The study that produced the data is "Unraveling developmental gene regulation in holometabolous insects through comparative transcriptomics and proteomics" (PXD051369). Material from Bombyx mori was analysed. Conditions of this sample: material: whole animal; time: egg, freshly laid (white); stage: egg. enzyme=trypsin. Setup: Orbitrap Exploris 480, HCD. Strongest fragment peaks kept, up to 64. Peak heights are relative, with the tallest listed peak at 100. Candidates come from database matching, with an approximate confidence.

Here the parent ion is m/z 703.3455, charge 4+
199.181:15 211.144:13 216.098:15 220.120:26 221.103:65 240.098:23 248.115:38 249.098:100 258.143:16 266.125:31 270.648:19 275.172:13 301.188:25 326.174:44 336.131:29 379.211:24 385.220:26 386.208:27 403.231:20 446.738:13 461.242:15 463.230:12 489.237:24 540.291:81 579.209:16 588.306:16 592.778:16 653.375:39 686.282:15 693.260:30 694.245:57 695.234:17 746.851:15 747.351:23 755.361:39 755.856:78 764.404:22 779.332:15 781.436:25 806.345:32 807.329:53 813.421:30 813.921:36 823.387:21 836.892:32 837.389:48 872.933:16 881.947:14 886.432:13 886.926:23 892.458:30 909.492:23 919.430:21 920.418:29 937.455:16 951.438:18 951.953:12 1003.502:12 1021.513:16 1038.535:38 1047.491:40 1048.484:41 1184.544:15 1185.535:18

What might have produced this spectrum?
[Gln->pyro-Glu]-QHSQDDIIQHPLDYVEQQIHQQK
Confidence in the match: 99%

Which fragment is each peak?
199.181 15 unknown
211.144 13 internal PL
216.098 15 internal SQ
220.120 26 unknown
221.103 65 a2
240.098 23 unknown
248.115 38 unknown
249.098 100 b2
258.143 16 y2-NH3
266.125 31 internal QH
270.648 19 y4²⁺
275.172 13 y2
301.188 25 unknown
326.174 44 internal PLD
336.131 29 b3
379.211 24 internal IQH
385.220 26 y3-H2O
386.208 27 y3-NH3
403.231 20 y3
446.738 13 y7-NH3²⁺
461.242 15 unknown
463.230 12 internal HPLD
489.237 24 internal PLDY
540.291 81 y4
579.209 16 b5
588.306 16 y14³⁺
592.778 16 unknown
653.375 39 y5
686.282 15 unknown
693.260 30 unknown
694.245 57 b6
695.234 17 unknown
746.851 15 b13-H2O²⁺
747.351 23 b13-NH3²⁺
755.361 39 unknown
755.856 78 b13²⁺
764.404 22 y6-NH3
779.332 15 a7
781.436 25 y6
806.345 32 unknown
807.329 53 b7
813.421 30 y13²⁺
813.921 36 y13²⁺ iso1
823.387 21 unknown
836.892 32 unknown
837.389 48 b14²⁺
872.933 16 y14-H2O²⁺
881.947 14 y14²⁺
886.432 13 unknown
886.926 23 b15²⁺
892.458 30 y7-NH3
909.492 23 y7
919.430 21 unknown
920.418 29 b8
937.455 16 y15-NH3²⁺
951.438 18 b16²⁺
951.953 12 unknown
1003.502 12 unknown
1021.513 16 y8-NH3
1038.535 38 y8
1047.491 40 unknown
1048.484 41 b9
1184.544 15 unknown
1185.535 18 b10